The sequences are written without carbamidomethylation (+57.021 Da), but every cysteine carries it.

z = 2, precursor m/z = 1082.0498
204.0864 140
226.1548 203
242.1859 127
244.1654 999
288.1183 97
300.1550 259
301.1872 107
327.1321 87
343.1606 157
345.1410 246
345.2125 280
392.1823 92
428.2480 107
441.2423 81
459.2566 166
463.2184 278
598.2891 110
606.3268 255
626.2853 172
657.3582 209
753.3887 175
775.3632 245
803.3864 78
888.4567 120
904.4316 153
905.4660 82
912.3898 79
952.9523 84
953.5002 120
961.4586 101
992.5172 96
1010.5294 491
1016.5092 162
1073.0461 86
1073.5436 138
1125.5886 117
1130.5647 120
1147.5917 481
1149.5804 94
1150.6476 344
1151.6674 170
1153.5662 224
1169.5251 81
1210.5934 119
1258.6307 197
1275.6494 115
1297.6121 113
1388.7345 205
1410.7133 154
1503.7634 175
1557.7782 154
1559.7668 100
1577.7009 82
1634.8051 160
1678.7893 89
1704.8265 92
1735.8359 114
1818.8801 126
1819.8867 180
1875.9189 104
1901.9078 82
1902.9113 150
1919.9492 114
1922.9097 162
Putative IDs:
- LKGETMDLQHGSLFFNTPK, confident
Modifications: none; Chemical formula: C97H151N25O29S; Precursor mass error: +0.9 ppm; Explained intensity: 67%; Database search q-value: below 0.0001; Neutral mass: 2162.085 Da
Annotation: 226.1548 [y2-H2O], 242.1859 [b2], 244.1654 [y2], 288.1183 [internal GET], 345.2125 [y3], 428.2480 [b4], 441.2423 [y4-H2O], 459.2566 [y4], 606.3268 [y5], 753.3887 [y6], 775.3632 [b7], 888.4567 [b8], 952.9523 [y17-NH3 2+], 953.5002 [y8], 961.4586 [y17 2+], 992.5172 [y9-H2O], 1010.5294 [y9], 1016.5092 [b9], 1073.0461 [precursor-H2O 2+], 1073.5436 [precursor-NH3 2+], 1130.5647 [y10-NH3], 1147.5917 [y10], 1153.5662 [b10], 1210.5934 [b11], 1258.6307 [y11-NH3], 1275.6494 [y11], 1297.6121 [b12], 1388.7345 [y12], 1410.7133 [b13], 1503.7634 [y13], 1557.7782 [b14], 1634.8051 [y14], 1704.8265 [b15], 1735.8359 [y15], 1818.8801 [b16], 1819.8867 [b16 isotope], 1901.9078 [b17-H2O], 1902.9113 [b17-NH3], 1919.9492 [b17]

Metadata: In terms of species, the sample is from Ovis aries. Label-free shotgun proteomics of sperm from tropically adapted hair rams classified as high or low semen freezability based on the loss of post-thaw motility. Each ram contributed two pooled sperm samples, from odd- and even-numbered collection days, each run in technical duplicate. The aim was to find proteins linked to sperm cryotolerance. Experimental condition: strain: hair sheep. Protein digestion was performed with trypsin. Measurements were performed with Q Exactive Plus as the instrument.